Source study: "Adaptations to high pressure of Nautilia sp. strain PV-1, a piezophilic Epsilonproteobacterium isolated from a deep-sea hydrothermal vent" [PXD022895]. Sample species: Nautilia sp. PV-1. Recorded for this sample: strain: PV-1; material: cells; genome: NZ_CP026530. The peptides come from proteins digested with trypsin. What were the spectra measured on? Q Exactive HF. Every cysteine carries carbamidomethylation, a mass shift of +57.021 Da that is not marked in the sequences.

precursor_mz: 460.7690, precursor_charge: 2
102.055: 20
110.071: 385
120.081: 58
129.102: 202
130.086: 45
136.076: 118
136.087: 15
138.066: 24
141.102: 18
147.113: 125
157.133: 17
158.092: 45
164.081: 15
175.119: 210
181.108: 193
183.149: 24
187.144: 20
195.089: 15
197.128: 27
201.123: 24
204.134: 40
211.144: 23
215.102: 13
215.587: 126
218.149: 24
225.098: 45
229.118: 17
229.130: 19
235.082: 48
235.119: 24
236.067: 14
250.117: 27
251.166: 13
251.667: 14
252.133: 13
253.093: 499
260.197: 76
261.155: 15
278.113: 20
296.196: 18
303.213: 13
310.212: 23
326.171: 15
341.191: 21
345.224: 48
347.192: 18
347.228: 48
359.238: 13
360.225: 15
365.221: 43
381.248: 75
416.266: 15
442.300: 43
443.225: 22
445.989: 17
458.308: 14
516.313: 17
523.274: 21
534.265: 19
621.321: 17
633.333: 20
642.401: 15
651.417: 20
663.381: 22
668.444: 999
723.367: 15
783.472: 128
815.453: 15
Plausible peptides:
1. HDPIVAIR [0.99]
Formula: C41H69N13O11
Precursor mass error: -0.5 ppm
Share of listed intensity explained: 58%
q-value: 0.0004
Protein: Chorismate synthase (aroC, B9L7C8)
Residues: 317-324
Measured neutral mass: 919.523 Da
Peak labels: imm H at 110.071, y1-NH3 at 158.092, y1 at 175.119, PI-CO internal at 183.149, PI internal at 211.144, a2 at 225.098, b2-H2O at 235.082, b2 at 253.093, PIV internal at 310.212, DPI internal at 326.171, y3 at 359.238, PIVA internal at 381.248, y4 at 458.308, b6 at 633.333, y6-NH3 at 651.417, y6 at 668.444, y7 at 783.472